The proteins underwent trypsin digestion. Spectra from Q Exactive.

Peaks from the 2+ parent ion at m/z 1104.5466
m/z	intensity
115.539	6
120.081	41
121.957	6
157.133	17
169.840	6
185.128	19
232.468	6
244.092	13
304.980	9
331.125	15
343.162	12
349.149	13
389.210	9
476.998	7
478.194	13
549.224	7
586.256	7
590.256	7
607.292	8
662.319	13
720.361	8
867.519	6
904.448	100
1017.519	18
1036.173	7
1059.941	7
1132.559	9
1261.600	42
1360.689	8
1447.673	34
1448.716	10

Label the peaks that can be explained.
389.210 [y3], 607.292 [y4], 720.361 [y5], 904.448 [y7], 1017.519 [y8], 1132.559 [y9], 1261.600 [y10], 1360.689 [y11], 185.128 [b2], 662.319 [b6], 590.256 [y4-NH3], 157.133 [a2], 244.092 [internal NE], 331.125 [internal SNE], 343.162 [internal NEV], 349.149 [internal FSN], 478.194 [internal FSNE], 120.081 [F immonium]

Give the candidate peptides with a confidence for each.
1. AIFSNEVSVEDLPSLW(diox)NQK	0.90

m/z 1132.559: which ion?
That peak, m/z 1132.559, is y9: the last 9 residues (DLPSLWNQK), charge 1+.

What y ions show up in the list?
y3, y4, y5, y7, y8, y9, y10 and y11.